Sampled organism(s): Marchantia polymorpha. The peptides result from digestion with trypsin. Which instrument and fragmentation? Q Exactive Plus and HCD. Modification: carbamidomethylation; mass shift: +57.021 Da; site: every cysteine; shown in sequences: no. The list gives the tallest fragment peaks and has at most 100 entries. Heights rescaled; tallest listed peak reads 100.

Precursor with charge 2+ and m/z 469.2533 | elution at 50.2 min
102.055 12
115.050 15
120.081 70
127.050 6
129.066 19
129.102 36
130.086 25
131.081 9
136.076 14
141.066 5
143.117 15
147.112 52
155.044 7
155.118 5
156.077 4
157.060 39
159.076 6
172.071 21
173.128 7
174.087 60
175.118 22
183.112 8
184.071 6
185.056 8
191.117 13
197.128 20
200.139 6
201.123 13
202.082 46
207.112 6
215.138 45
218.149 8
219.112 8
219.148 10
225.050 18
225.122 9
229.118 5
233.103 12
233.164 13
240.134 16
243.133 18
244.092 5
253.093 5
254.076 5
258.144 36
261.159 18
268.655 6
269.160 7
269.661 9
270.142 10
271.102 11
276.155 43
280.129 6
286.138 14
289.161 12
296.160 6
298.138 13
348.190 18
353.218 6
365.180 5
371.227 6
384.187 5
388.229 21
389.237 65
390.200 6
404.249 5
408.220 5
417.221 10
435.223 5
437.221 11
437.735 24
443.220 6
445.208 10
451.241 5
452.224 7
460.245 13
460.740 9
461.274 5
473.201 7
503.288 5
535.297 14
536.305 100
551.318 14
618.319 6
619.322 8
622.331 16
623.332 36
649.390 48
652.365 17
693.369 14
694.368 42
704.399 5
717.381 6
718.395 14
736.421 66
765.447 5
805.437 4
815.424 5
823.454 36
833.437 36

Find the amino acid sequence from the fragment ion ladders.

The precursor ion (m/z 469.2533, charge 2+) has a neutral mass of 936.492 Da.

y ladder as read from the C-terminus, with water plus a proton (19.018) as the base:
y1 147.112: +128.094 = K
y2 276.155: +129.043 = E
y3 389.237: +113.082 = L/I
y4 536.305: +147.068 = F
y5 649.390: +113.085 = L/I
y6 736.421: +87.031 = S
y7 823.454: +87.033 = S
End of the y ladder to MH+: 114.05 = N

The peptide that matches is NSSLFLEK, with a calculated mass of 936.492 Da. Caveat: nothing in these steps tells L from I.

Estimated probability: 99%
Identified fragments: 102.055 [imm E], 120.081 [imm F], 129.102 [y(1)-H2O], 130.086 [y(1)-NH3], 147.112 [y(1)], 173.128 [int SL-CO], 174.087 [a(2)], 183.112 [int SL-H2O], 184.071 [b(2)-H2O], 185.056 [b(2)-NH3], 201.123 [int SL], 202.082 [b(2)], 215.138 [int LE-CO], 225.122 [int LE-H2O], 233.164 [int LF-CO], 243.133 [int LE], 258.144 [y(2)-H2O], 261.159 [int LF], 268.655 [y(4) 2+], 271.102 [b(3)-H2O], 276.155 [y(2)], 348.190 [int SLF], 371.227 [y(3)-H2O], 384.187 [b(4)-H2O], 389.237 [y(3)], 390.200 [int FLE], 435.223 [int SSLF], 460.245 [p-H2O 2+], 460.740 [p-NH3 2+], 461.274 [int SLFL], 503.288 [int LFLE], 536.305 [y(4)], 649.390 [y(5)], 736.421 [y(6)], 805.437 [y(7)-H2O], 823.454 [y(7)]